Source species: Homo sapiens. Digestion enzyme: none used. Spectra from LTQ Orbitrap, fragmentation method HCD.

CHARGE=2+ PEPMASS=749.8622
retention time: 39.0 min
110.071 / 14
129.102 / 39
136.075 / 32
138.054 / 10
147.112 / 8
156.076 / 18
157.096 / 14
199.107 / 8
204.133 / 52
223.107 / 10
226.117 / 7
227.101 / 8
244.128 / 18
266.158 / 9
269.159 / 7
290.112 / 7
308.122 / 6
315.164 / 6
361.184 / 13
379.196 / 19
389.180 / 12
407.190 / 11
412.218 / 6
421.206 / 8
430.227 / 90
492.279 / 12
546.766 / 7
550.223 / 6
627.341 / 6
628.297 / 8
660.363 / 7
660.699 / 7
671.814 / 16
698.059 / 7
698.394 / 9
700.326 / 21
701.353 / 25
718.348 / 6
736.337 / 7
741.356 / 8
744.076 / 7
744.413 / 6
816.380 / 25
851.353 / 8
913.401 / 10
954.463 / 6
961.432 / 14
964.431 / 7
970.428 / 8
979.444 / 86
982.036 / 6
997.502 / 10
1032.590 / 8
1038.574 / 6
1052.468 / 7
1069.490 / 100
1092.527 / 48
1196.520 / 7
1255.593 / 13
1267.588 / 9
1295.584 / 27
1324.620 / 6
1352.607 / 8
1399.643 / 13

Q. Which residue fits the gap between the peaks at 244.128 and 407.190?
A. Gap: 163.062 | Match: tyrosine (Y) | Residue mass: 163.063

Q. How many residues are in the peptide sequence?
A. It contains 13 residues.

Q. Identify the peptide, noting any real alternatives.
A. VGSYIYDRDPEGK
Reliability: 0.99

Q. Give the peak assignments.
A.
- 1069.49: b9
- 430.23: y4
- 979.44: y8
- 204.13: y2
- 1092.53: y9
- 129.10: a2
- 136.08: imm. Y
- 1295.58: b11
- 701.35: y6
- 816.38: y7
- 700.33: y12(2+)
- 379.20: a4
- 244.13: b3
- 671.81: y11(2+)
- 961.43: y8-H2O
- 157.10: b2
- 1255.59: y10
- 1399.64: y12
- 389.18: b4-H2O
- 407.19: b4
- 1267.59: a11
- 227.10: internal PE
- 147.11: y1
- 628.30: y10(2+)
- 199.11: internal PE-CO
- 421.21: internal GSYI
- 1352.61: b12
- 226.12: b3-H2O
- 1052.47: b9-NH3
- 546.77: y9(2+)
- 290.11: internal GSY-H2O
- 954.46: b8
- 308.12: internal GSY
- 412.22: y4-H2O
- 550.22: internal YDRD
- 1324.62: y11-H2O
- 315.16: y3-H2O

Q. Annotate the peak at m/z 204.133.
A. The peak at m/z 204.133 is the ion y2, which here means the last 2 residues (GK), charge 1+.